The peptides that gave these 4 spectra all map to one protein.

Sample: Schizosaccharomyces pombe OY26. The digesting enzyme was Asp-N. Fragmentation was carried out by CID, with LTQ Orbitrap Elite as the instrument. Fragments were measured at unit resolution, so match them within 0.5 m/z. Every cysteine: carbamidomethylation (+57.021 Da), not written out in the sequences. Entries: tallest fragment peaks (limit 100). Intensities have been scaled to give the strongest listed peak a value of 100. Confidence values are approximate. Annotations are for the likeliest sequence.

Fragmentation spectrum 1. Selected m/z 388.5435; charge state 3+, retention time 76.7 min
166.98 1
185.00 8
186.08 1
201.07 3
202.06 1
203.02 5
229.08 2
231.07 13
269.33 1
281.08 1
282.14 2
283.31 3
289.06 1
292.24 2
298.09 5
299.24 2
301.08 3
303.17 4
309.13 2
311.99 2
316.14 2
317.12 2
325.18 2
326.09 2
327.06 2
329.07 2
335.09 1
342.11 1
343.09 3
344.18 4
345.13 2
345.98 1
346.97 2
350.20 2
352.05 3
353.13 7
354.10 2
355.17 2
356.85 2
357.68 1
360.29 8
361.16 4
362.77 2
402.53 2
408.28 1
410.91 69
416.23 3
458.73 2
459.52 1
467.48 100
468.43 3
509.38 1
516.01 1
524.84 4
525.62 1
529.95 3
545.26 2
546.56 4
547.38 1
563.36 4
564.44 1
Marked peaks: 231.07 = b2, 282.14 = y4++, 303.17 = y2, 316.14 = a3, 344.18 = b3, 360.29 = y5++, 410.91 = y6++, 416.23 = y3, 467.48 = y7++, 524.84 = y8++, 563.36 = y4, 564.44 = y4 iso1
Peptide: DDITRFLRQ - firm, 99%

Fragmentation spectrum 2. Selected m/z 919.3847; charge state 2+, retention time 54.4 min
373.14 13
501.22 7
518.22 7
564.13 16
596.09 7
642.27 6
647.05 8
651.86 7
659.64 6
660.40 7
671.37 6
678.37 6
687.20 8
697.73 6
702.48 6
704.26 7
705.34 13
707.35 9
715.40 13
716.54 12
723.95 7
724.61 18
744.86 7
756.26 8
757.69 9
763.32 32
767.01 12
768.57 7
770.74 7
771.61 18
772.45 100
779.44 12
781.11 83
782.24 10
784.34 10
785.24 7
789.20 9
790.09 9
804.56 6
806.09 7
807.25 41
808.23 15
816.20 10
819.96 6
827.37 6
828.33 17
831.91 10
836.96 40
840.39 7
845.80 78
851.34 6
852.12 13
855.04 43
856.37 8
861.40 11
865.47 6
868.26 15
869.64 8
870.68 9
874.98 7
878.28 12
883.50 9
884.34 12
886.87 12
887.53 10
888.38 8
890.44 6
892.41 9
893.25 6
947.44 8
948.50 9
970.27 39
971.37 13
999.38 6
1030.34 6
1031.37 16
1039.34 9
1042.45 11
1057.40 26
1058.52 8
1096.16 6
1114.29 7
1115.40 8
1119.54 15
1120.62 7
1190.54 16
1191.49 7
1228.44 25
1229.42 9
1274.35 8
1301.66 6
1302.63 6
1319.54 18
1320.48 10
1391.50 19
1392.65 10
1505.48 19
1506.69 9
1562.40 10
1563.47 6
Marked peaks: 564.13 = b4, 781.11 = y7, 782.24 = y7 iso1, 789.20 = b6-H2O, 807.25 = b6, 808.23 = b6 iso1, 836.96 = b14-H2O++, 845.80 = b14++ or y14-H2O++, 851.34 = y8-NH3, 855.04 = y14++, 868.26 = y8, 970.27 = b7, 971.37 = b7 iso1, 1031.37 = y9, 1039.34 = b8-H2O, 1057.40 = b8, 1058.52 = b8 iso1, 1114.29 = b9, 1228.44 = b10, 1229.42 = b10 iso1, 1274.35 = y11, 1391.50 = b11, 1392.65 = b11 iso1, 1505.48 = b12, 1562.40 = b13, 1563.47 = b13 iso1
Peptide: (ac)-SYRDNEYSGNYNGKE - firm, 99%

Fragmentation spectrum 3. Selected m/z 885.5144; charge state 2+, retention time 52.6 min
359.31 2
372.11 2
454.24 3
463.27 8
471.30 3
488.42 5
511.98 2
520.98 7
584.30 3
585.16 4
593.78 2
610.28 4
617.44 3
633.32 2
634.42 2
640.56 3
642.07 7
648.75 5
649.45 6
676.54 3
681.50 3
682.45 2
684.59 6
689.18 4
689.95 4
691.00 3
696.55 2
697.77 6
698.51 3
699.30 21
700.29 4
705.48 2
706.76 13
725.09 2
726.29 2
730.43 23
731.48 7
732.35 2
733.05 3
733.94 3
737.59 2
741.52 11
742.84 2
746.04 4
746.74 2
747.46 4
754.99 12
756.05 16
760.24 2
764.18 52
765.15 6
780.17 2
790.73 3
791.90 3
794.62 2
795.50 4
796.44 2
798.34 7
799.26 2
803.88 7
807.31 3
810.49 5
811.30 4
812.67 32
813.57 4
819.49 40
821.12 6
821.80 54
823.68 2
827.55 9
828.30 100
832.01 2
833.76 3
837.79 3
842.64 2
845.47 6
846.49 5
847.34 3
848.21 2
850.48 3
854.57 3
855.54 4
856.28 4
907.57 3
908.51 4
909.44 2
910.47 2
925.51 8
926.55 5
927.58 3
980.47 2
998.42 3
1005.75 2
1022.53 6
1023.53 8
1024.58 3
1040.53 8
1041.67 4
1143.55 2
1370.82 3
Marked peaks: 359.31 = y3, 372.11 = a3, 454.24 = b4-NH3, 610.28 = b5-NH3, 617.44 = y5, 706.76 = b12++, 730.43 = y6, 731.48 = y6 iso1, 754.99 = y13-H2O++, 756.05 = b13++, 764.18 = y13++, 812.67 = b14++, 827.55 = y7-H2O, 828.30 = y14++, 845.47 = y7, 907.57 = b8-H2O, 908.51 = b8-NH3, 909.44 = b8-NH3 iso1, 925.51 = b8, 926.55 = b8 iso1, 1022.53 = b9-H2O, 1023.53 = b9-NH3, 1024.58 = b9-NH3 iso1, 1040.53 = b9, 1041.67 = b9 iso1, 1143.55 = y10, 1370.82 = y12
Peptide: DKRARLGKDIEEVLK - firm, 99%

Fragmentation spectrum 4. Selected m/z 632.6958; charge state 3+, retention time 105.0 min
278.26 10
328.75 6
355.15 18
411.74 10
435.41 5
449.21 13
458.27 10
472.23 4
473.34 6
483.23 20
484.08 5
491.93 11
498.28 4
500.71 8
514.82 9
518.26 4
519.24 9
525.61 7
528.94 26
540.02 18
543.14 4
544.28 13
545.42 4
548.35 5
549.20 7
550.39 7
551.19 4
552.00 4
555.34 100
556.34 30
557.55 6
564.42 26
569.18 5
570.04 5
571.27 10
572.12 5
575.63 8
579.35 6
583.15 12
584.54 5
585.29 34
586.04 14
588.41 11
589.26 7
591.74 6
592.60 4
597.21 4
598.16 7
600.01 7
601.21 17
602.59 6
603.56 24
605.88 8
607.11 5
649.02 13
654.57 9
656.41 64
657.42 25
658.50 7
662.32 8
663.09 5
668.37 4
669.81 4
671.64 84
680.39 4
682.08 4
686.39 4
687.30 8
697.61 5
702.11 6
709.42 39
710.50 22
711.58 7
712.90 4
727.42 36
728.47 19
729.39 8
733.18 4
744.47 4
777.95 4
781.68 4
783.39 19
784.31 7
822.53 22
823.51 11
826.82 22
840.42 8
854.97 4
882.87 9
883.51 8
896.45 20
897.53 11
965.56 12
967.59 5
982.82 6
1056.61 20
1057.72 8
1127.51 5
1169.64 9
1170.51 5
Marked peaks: 278.26 = b5++ or y5++, 411.74 = y8-H2O++, 449.21 = b8++, 458.27 = y4, 491.93 = y9-H2O++, 498.28 = b4, 500.71 = y9++, 528.94 = b9++, 555.34 = y5 or b5, 585.29 = b10++, 656.41 = y6, 657.42 = y6 iso1, 671.64 = y12++ or b12++, 709.42 = y7-H2O, 710.50 = y7-H2O iso1, 727.42 = y7, 728.47 = y7 iso1, 777.95 = y14++, 783.39 = b7, 784.31 = b7 iso1, 822.53 = y8-H2O, 823.51 = y8-H2O iso1, 840.42 = y8, 896.45 = b8, 897.53 = b8 iso1, 1056.61 = b9, 1057.72 = b9 iso1, 1169.64 = b10, 1170.51 = b10 iso1
Peptide: DLIRGVEICIATPGRLL - firm, 99%

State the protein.
ATP-dependent RNA helicase dbp2 (dbp2, P24782).

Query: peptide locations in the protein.
SYRDNEYSGNYNGKE (2-16), DLIRGVEICIATPGRLL (241-257), DKRARLGKDIEEVLK (352-366), DDITRFLRQ (383-391).

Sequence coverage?
10%, that is 56 of 550 residues.